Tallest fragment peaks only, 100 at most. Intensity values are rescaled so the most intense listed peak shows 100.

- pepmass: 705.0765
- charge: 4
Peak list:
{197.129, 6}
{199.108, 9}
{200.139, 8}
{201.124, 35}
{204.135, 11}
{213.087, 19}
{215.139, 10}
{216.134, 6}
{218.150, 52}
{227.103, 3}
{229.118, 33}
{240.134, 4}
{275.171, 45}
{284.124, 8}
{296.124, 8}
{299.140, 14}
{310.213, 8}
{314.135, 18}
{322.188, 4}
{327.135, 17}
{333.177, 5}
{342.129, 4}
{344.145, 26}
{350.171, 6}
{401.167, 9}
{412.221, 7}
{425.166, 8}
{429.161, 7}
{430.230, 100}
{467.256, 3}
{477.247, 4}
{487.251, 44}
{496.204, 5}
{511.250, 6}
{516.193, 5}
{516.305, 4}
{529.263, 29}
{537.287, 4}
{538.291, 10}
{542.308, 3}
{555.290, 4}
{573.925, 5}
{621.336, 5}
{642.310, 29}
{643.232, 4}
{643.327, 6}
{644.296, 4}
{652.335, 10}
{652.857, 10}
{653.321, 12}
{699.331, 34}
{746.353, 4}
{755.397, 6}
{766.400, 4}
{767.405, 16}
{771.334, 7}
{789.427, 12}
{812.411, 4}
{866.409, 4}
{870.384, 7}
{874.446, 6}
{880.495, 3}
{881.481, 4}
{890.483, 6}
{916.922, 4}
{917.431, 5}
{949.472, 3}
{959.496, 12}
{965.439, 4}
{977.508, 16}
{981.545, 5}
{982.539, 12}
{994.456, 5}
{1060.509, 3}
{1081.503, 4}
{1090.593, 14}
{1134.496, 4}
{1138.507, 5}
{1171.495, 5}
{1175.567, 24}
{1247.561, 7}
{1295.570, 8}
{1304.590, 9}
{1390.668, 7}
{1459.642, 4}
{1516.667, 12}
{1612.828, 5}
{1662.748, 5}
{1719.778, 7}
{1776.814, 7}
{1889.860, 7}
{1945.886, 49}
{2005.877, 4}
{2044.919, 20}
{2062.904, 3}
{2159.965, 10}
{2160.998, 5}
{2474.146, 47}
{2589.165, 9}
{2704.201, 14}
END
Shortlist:
- IDDPTDSKPEDWDKPEHIPD(cam)PDAK (0.50)
- IDDPTDSKPEDWDKPEH(cam)IPDPDAK (0.20)
Too few site-determining ions to place the modification firmly.
Measured neutral mass: 2816.277 Da
Assignments (best match): y4 430.230 | y2 218.150 | y16 1945.886 | y21 2474.146 | a2 201.124 | y6 699.331 | b2 229.118 | int. PTDSK 529.263 | b3 344.145 | y10 1175.567 | int. DP 213.087 | int. DPT 314.135 | y23 2704.201 | y11^2+ 652.335 | int. PTDS 401.167 | y22 2589.165 | int. PT 199.108 | y2-H2O 200.139 | int. PDA 284.124 | int. DPT-H2O 296.124 | y14 1719.778 | int. PEDWDK 771.334 | int. DDPT 429.161 | b15^2+ 870.384 | y4-H2O 412.221 | int. SK 216.134 | y6^2+ 350.171 | y11-H2O^2+ 643.327 | y3 333.177 | y18 2160.998 | int. PED 342.129 | y7 812.411 | b17 2005.877 | int. PEDWD 643.232 | int. PEHI 477.247 | y8 949.472 | int. PE 227.103 | y9-H2O 1060.509

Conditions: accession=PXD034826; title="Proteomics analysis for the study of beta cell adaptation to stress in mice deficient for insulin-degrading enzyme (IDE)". Taxonomy: Mus musculus. Sample details: strain: NOD; material: pancreatic islets. Enzyme used for proteolysis: trypsin. MS used: timsTOF. Where isotope peaks gave a fragment's charge, it was converted to its singly charged m/z.